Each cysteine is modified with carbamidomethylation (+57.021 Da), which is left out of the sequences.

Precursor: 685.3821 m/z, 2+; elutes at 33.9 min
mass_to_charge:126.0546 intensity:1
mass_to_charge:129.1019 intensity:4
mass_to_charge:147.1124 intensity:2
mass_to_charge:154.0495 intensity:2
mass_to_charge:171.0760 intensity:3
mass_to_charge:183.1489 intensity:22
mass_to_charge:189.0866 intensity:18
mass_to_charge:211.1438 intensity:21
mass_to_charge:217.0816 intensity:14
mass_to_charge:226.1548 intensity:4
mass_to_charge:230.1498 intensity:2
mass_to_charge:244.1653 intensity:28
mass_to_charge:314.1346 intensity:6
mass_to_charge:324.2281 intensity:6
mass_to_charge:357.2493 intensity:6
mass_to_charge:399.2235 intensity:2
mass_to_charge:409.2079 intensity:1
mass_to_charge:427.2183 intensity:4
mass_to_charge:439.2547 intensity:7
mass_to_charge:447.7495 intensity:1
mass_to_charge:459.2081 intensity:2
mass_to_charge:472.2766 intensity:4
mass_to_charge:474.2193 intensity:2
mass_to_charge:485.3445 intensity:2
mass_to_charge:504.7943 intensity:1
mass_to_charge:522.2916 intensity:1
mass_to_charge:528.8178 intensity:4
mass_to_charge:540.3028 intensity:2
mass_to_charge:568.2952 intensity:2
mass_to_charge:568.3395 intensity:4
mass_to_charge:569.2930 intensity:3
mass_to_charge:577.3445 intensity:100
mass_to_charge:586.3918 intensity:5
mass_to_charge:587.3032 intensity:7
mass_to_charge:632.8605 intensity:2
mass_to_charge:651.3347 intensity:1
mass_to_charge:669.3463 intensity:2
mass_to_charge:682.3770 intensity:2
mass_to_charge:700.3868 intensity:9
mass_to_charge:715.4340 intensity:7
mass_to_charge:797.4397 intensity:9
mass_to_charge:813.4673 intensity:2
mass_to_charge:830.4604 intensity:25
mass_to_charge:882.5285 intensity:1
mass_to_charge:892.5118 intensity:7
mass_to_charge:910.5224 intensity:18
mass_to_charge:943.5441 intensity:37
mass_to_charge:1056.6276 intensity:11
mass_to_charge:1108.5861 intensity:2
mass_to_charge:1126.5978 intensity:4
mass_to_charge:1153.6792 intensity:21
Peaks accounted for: y1 at 147.1124, y2 at 244.1653, y3 at 357.2493, y4 at 485.3445, y5 at 586.3918, y6 at 715.4340, y7 at 830.4604, y8 at 943.5441, y8(2+) at 472.2766, y9 at 1056.6276, y9(2+) at 528.8178, y10 at 1153.6792, y10(2+) at 577.3445, b2 at 217.0816, b3 at 314.1346, b4 at 427.2183, b5 at 540.3028, b10 at 1126.5978, y1-H2O at 129.1019, y2-H2O at 226.1548, y10-H2O(2+) at 568.3395, y11-H2O(2+) at 632.8605, b4-H2O at 409.2079, b5-H2O at 522.2916, b10-H2O at 1108.5861, a2 at 189.0866, a4 at 399.2235, int(PL-CO) at 183.1489, int(PL) at 211.1438, int(TK) at 230.1498, int(PLL) at 324.2281, int(PLLD) at 439.2547, int(LDET) at 459.2081, int(DETK) at 474.2193, int(PLLDE) at 568.2952, int(PLLDET) at 669.3463
Peptide matches:
  SEPLLDETKLPK | 99%
Mods: none
Error: -0.3 ppm
Matched intensity: 85%
Backbone bonds with an ion: 10 of 11
Neutral mass: 1368.750 Da
Residues the ladder does not order: S1-E2

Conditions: This one is from Prevotella intermedia ATCC 25611 = DSM 20706. The sample: strain: ATCC 25611. Proteolytic enzyme: trypsin. Measurements were performed with Orbitrap Fusion Lumos as the instrument.